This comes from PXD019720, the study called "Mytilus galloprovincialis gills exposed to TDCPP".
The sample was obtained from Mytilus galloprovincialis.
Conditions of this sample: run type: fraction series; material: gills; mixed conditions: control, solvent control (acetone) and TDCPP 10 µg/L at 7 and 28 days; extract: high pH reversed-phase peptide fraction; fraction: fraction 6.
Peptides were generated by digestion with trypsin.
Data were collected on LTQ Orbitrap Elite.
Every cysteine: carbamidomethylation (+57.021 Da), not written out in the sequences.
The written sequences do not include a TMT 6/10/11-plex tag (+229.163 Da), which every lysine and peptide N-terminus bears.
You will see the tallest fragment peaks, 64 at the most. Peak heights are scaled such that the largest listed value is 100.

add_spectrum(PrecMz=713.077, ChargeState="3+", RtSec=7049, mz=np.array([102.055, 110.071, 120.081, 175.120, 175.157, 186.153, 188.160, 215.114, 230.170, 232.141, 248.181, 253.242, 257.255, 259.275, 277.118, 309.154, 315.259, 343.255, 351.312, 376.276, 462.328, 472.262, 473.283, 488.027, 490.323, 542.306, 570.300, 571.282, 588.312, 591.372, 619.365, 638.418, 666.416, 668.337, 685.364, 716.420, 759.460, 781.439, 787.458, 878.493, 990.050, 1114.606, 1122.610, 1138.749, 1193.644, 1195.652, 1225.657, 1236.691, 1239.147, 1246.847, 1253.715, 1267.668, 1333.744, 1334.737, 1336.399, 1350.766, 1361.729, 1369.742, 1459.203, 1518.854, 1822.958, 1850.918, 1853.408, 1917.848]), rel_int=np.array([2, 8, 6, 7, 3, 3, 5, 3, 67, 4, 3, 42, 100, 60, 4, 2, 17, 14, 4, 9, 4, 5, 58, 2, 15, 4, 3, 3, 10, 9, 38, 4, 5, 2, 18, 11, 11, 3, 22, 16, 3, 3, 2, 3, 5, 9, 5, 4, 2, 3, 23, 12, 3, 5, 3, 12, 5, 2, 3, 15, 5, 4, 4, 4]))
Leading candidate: IFEPAPPNKPN(deam)GAIGR - 99%
PTMs: deamidation on N11
Chemical formula: C92[13C]8H159N23[15N]2O26
Theoretical neutral mass: 2136.2097 Da
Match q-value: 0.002
Precursor neutral mass: 2136.209 Da
Assignments: intact tag 230.170 | y5 473.283 | b3 619.365 | y10 1253.715 | b5 787.458 | y7 685.364 | a1 315.259 | int. PPNKPN(deam) 878.493 | y13 1518.854 | b2 490.323 | b1 343.255 | y11 1350.766 | b4 716.420 | a5 759.460 | y6 588.312 | a3 591.372 | y1 175.120 | immonium F 120.081 | int. PPNK 666.416 | y2 232.141 | y10-NH3 1236.691 | int. FE 277.118 | a2 462.328 | y6-NH3 571.282 | y2-NH3 215.114 | int. PNKPN(deam) 781.439 | y11-NH3 1333.744 | y7-NH3 668.337 | immonium E 102.055 | int. PPN 309.154